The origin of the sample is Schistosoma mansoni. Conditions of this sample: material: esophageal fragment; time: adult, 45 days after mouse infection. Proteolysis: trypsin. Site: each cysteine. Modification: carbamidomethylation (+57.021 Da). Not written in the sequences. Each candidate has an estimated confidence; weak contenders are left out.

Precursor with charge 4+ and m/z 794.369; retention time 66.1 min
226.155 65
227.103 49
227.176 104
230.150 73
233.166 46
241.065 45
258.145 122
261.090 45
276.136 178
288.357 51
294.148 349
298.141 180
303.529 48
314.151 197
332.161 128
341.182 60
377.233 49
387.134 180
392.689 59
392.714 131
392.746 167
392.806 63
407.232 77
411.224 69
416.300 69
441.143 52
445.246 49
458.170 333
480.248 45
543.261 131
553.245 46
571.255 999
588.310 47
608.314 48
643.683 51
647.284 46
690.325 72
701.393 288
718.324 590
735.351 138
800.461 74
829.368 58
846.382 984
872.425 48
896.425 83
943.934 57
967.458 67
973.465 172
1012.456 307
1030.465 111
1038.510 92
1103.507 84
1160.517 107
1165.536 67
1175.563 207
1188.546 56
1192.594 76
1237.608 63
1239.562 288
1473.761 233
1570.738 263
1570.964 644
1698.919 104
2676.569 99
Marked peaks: {"y2": 294.15, "y3": 407.23, "y5": 608.31, "y7": 872.43, "y8": 973.47, "y10": 1239.56, "b3": 387.13, "b4": 458.17, "b5": 571.26, "b6": 718.32, "b7": 846.38, "b9": 1030.47, "y2-CH4SO": 230.15, "y2-H2O": 276.14, "y9-CH4SO": 1038.51, "y10-CH4SO": 1175.56, "b5-H2O": 553.25, "b9-H2O": 1012.46, "b10-NH3": 1160.52, "a5": 543.26, "a6": 690.33, "PE internal": 227.10, "SGI internal": 258.15, "ME internal": 261.09, "PEA internal": 298.14, "PSF-H2O internal": 314.15, "PSF internal": 332.16, "PEAL internal": 411.22, "PSFL internal": 445.25}
Interpretation: CPEALFQPSFLGMEASGIHETTYNSIM[+15.9949]K
How sure: 90%
Other possibilities: none found
PTMs: oxidation on M27
Calculated monoisotopic mass: 3173.4508 Da
Neutral mass: 3173.447 Da
Residues whose order the peaks leave open: C1-E3, P8-S9, F10-I18, H19-E20, T22-Y23, N24-S25, M27-K28